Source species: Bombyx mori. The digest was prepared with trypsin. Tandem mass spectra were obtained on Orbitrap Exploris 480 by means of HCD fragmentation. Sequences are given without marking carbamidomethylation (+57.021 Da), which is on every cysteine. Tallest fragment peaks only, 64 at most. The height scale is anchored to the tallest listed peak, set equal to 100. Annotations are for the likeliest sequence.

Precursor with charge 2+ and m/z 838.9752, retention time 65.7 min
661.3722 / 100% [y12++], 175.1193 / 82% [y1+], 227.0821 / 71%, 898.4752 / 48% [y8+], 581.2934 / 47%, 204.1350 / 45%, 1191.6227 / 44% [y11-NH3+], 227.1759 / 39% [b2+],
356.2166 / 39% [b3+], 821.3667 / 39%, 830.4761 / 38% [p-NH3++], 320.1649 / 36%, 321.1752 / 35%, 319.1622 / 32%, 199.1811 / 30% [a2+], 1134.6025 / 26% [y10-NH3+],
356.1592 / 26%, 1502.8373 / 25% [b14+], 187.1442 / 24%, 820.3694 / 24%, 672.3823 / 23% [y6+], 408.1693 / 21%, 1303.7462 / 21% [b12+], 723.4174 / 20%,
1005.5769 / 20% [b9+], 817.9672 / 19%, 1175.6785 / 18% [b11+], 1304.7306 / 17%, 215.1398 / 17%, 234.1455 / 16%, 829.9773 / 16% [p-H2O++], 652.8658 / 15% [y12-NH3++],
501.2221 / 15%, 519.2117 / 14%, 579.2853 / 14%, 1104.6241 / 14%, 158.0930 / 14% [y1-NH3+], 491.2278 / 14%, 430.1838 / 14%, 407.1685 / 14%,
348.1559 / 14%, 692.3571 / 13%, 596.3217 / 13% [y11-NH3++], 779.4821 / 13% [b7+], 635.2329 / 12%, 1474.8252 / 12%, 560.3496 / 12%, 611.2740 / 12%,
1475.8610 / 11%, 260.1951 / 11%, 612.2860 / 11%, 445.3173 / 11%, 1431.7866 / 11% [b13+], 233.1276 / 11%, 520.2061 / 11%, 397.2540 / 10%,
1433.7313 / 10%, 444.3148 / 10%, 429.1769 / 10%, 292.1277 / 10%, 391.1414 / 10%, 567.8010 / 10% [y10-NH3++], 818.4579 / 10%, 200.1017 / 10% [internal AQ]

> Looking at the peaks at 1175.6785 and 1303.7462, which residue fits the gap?
The interval measures 128.0677 and matches glutamine (Q), residue mass 128.0586.

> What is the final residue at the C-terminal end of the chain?
R, that is, arginine.

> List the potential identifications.
1. LLELGPRPEVAQQAR [0.99]